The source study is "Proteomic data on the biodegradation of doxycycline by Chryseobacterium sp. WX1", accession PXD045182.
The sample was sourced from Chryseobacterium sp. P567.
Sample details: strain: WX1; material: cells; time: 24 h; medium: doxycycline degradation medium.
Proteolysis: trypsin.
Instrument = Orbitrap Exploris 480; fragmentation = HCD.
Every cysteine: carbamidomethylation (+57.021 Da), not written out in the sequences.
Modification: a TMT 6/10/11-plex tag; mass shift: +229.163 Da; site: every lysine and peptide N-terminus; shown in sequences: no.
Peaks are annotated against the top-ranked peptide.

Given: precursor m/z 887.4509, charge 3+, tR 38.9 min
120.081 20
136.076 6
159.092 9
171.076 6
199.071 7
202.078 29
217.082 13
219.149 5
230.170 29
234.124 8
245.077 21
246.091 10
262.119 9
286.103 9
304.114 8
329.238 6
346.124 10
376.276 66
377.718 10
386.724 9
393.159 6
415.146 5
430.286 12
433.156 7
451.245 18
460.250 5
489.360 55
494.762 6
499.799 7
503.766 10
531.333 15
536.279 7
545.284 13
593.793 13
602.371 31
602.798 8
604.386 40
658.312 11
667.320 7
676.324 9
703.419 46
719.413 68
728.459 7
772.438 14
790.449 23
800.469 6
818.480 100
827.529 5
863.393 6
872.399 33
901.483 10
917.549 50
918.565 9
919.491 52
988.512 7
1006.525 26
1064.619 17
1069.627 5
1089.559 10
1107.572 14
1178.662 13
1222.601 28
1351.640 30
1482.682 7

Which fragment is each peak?
120.081 immonium F | 199.071 SE-H2O internal | 217.082 SE internal | 230.170 cleaved tag | 234.124 NF-CO internal | 245.077 DE internal | 246.091 MN internal | 262.119 NF internal | 286.103 SES-H2O internal | 304.114 SES internal | 346.124 TDE internal | 376.276 y(1) | 393.159 MNF internal | 430.286 b(2) | 433.156 ESTD internal | 489.360 y(2) | 531.333 b(3) | 602.371 b(4) | 604.386 y(3) | 703.419 b(5) | 719.413 y(4) | 772.438 b(6)-H2O | 790.449 b(6) | 800.469 y(5)-H2O | 818.480 y(5) | 901.483 b(7)-H2O | 917.549 y(6) | 919.491 b(7) | 988.512 b(8)-H2O | 1006.525 b(8) | 1064.619 y(7) | 1089.559 b(9)-H2O | 1107.572 b(9) | 1178.662 y(8) | 1222.601 b(10) | 1351.640 b(11) | 1482.682 b(12)

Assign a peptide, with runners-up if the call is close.
SITATSESTDEMNFVVDDIK [0.99]

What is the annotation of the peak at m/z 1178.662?
That peak, m/z 1178.662, is y(8): the last 8 residues (NFVVDDIK), charge 1+.

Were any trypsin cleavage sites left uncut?
The peptide contains none.